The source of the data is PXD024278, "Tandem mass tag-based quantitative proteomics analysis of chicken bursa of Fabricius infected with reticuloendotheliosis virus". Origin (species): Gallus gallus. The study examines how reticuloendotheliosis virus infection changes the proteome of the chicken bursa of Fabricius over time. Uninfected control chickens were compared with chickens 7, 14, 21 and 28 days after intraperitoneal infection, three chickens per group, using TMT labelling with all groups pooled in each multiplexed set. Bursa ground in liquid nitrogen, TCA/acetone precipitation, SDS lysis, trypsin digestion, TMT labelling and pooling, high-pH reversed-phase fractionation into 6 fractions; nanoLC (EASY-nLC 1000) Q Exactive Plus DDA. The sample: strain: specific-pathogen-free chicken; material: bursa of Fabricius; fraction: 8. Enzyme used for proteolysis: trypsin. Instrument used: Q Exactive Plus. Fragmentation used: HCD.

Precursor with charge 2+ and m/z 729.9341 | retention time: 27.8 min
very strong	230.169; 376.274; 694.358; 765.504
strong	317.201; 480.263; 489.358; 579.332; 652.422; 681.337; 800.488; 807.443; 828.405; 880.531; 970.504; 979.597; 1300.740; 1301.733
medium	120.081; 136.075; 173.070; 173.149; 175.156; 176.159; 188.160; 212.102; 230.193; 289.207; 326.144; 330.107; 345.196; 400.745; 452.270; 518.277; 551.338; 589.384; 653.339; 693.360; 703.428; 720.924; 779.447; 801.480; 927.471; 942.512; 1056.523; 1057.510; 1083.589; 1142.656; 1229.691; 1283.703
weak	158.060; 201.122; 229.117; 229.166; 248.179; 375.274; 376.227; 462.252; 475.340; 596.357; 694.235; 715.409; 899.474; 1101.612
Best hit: [TMT6plex]-SYVDLYLK[TMT6plex], 99%
Mods: a TMT 6/10/11-plex tag on the N-terminus and a TMT 6/10/11-plex tag on K8 | Elemental formula: C64[13C]8H113N11[15N]2O18 | Mass error: +0.1 ppm | Organism: Gallus gallus | Residues whose order the peaks leave open: none
Identified fragments: imm(Y) = 136.08, int. DL-CO = 201.12, int. DL = 229.12, tag ion = 230.17, a1+ = 289.21, b1+ = 317.20, y1+ = 376.27, a2+ = 452.27, b2-H2O+ = 462.25, b2+ = 480.26, y2+ = 489.36, a3+ = 551.34, b3+ = 579.33, y3+ = 652.42, b4+ = 694.36, parent-H2O++ = 720.92, y4+ = 765.50, a5+ = 779.45, b5+ = 807.44, y5+ = 880.53, a6+ = 942.51, b6+ = 970.50, y6+ = 979.60, b7+ = 1083.59, y7+ = 1142.66